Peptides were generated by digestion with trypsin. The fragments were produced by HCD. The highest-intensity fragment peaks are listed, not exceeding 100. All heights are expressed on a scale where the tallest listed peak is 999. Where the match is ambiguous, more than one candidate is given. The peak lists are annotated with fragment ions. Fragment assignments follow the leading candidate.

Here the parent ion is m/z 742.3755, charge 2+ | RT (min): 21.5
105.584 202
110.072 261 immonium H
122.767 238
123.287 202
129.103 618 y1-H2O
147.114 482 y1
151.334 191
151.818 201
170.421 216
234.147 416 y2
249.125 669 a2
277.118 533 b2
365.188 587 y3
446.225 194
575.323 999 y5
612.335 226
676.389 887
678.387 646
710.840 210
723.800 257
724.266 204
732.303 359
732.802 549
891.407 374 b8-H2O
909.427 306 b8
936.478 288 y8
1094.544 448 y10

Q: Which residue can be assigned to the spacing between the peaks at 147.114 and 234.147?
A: The step is 87.033; serine (S) has residue mass 87.032 and matches it.

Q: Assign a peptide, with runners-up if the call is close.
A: EFLGTHSHPLMSK 99%

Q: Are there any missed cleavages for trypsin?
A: There are none.

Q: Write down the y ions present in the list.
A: y1, y2, y3, y5, y8 and y10.